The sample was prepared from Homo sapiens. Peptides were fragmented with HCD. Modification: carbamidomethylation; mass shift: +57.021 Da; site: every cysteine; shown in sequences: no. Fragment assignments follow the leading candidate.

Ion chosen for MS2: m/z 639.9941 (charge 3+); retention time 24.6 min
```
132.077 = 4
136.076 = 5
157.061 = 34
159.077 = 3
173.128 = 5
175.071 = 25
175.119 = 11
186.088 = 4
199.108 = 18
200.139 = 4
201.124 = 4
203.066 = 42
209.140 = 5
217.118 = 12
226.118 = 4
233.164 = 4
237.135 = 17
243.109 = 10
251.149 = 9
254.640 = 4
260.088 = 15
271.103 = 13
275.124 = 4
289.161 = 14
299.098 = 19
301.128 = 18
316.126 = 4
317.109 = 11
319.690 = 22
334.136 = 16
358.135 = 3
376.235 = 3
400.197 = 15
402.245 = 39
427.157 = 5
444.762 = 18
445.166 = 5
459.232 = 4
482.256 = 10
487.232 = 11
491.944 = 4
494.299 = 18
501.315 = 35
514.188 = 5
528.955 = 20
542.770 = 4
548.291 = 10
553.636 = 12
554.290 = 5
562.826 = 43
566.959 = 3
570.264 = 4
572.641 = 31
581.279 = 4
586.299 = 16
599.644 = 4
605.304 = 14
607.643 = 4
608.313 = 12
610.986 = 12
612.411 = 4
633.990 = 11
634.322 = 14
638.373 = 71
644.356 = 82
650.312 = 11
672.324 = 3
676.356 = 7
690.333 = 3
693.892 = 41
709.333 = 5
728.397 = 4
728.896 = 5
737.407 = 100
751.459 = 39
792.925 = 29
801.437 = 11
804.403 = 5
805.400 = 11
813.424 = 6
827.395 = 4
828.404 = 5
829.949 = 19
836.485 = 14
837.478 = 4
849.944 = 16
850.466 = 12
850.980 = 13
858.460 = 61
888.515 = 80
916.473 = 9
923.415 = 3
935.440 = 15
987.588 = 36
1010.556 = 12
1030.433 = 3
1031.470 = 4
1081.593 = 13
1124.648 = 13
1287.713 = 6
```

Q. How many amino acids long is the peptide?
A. It contains 18 residues.

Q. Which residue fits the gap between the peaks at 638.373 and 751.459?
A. The step is 113.086; leucine or isoleucine (L/I) has residue mass 113.084 and matches it.

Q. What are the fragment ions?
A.
m/z 175.119: y1
m/z 289.161: y3
m/z 402.245: y4
m/z 501.315: y5
m/z 638.373: y6
m/z 319.690: y6^2
m/z 751.459: y7
m/z 376.235: y7^2
m/z 888.515: y8
m/z 444.762: y8^2
m/z 987.588: y9
m/z 494.299: y9^2
m/z 1124.648: y10
m/z 562.826: y10^2
m/z 1287.713: y11
m/z 644.356: y11^2
m/z 693.892: y12^2
m/z 737.407: y13^2
m/z 801.437: y14^2
m/z 829.949: y15^2
m/z 553.636: y15^3
m/z 858.460: y16^2
m/z 572.641: y16^3
m/z 610.986: y17^3
m/z 203.066: b2
m/z 260.088: b3
m/z 317.109: b4
m/z 445.166: b5
m/z 709.333: b13^2
m/z 728.397: y13-18^2
m/z 728.896: y13-17^2
m/z 792.925: y14-17^2
m/z 849.944: y16-17^2
m/z 299.098: b4-18
m/z 427.157: b5-18
m/z 514.188: b6-18
m/z 175.071: a2
m/z 633.990: prec-18^3
m/z 634.322: prec-17^3
m/z 186.088: GQ internal
m/z 209.140: HV-28 internal
m/z 237.135: HV internal
m/z 243.109: GGQ internal
m/z 251.149: HL internal
m/z 301.128: YH internal
m/z 358.135: DGGQ internal
m/z 400.197: VYH internal
m/z 487.232: SVYH internal
m/z 136.076: Y immonium

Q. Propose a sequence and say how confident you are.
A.
#1 SDGGQSVYHVHLHVLGGR [near certain]